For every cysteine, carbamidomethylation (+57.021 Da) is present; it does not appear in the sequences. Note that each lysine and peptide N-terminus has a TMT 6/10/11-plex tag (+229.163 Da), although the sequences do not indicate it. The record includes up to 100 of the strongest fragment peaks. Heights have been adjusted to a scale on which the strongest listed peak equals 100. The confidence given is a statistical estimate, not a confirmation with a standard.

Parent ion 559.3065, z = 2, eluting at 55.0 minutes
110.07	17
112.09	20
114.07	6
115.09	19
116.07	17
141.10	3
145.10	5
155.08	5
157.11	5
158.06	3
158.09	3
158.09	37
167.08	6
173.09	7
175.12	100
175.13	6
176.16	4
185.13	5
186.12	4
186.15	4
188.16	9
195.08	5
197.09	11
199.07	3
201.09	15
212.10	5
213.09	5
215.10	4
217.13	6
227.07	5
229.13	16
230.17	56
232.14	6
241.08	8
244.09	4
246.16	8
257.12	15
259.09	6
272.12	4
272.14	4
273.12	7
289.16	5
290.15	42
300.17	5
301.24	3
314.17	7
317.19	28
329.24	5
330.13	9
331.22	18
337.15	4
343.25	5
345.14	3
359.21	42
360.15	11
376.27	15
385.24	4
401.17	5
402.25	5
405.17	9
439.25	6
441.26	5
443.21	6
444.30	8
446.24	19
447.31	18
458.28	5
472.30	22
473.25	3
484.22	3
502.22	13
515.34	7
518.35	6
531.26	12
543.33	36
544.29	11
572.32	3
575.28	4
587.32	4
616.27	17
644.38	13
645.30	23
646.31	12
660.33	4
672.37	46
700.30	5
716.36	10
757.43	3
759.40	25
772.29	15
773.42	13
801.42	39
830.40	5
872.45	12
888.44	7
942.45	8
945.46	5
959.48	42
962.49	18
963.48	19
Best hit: ELAEEAAR, 99%
PTMs: only the fixed ones
Formula: C44[13C]4H81N12[15N]O17
Calculated mass: 1116.5978 Da
Error: +0.6 ppm
Explained intensity: 50%
Bonds covered: 7 of 7
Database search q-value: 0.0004
From protein: Plectin (PLEC, Q15149)
Protein positions: 1935-1942
Species: Homo sapiens
Neutral mass: 1116.598 Da
Fragment matches: 175.12 y1 | 230.17 cleaved tag | 672.37 b4 | 359.21 b1 | 801.42 b5 | 158.09 y1-NH3 | 543.33 b3 | 317.19 y3 | 759.40 y7 | 472.30 b2 | 112.09 imm R-NH3 | 446.24 y4 | 331.22 a1 | 229.13 y2-NH3 | 644.38 a4 | 773.42 a5 | 872.45 b6 | 646.31 y6 | 330.13 AEE internal | 246.16 y2 | 444.30 a2 | 515.34 a3 | 314.17 LAE internal | 443.21 LAEE internal | 300.17 y3-NH3 | 157.11 y1-H2O | 401.17 AEEA internal | 575.28 y5 | 272.12 EAA internal

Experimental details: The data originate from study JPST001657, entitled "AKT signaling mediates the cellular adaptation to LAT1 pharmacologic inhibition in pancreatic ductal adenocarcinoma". The material is from Homo sapiens. Sample details: strain: MIA PaCa-2; material: cells. The digestion used trypsin. Spectra were acquired on Q Exactive.